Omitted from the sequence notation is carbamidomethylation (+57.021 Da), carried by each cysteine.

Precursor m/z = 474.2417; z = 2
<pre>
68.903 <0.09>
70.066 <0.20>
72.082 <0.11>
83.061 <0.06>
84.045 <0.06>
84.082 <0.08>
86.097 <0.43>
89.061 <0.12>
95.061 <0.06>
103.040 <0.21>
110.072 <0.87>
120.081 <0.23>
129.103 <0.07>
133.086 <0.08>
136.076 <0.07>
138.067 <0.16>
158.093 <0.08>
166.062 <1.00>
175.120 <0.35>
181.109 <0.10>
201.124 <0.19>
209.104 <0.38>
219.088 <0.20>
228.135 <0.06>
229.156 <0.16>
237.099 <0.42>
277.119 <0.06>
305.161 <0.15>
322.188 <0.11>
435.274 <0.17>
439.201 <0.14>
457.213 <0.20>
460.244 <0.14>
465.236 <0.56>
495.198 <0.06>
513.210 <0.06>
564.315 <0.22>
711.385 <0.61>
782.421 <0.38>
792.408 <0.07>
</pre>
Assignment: (+27.99)-HAFEIFR (0.90)
Molecular formula: C45H62N12O11 | Precursor error: +2.9 ppm | Intensity explained: 75% | Bonds covered: 6 of 6 | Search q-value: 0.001 | Observed mass: 946.469 Da
Peak annotations:
- 175.120: y1 +R
- 322.188: y2 +F
- 435.274: y3 +I
- 564.315: y4 +E
- 711.385: y5 +F
- 782.421: y6 +A
- 166.062: b1 +(+27.99)-H
- 237.099: b2 +A
- 513.210: b4 +FE
- 158.093: y1-NH3
- 305.161: y2-NH3
- 219.088: b2-H2O
- 495.198: b4-H2O
- 138.067: a1
- 209.104: a2
- 465.236: parent-H2O++
- 277.119: internal FE
- 84.045: imm(E-H2O)
- 86.097: imm(L/I)
- 110.072: imm(H)
- 120.081: imm(F)

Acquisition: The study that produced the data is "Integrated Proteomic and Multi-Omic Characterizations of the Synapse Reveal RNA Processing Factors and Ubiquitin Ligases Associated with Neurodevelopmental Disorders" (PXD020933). Organisms in this study: Homo sapiens and Mus musculus. The study maps the composition of the excitatory synapse by proteomics of postsynaptic density (PSD) preparations from human iPSC-derived induced neurons and third-trimester fetal human cortex. It also maps the interactors of the neurodevelopmental disorder proteins CUL3 and DDX3X by immunoprecipitation from adult mouse cortex, with IgG as control. Experimental condition: material: cortex; genotype: wild type; treatment: immunoprecipitation with anti-CUL3; time: adult; extract: immunoprecipitate. The proteins underwent trypsin digestion. Instrument and fragmentation method: Q Exactive, HCD.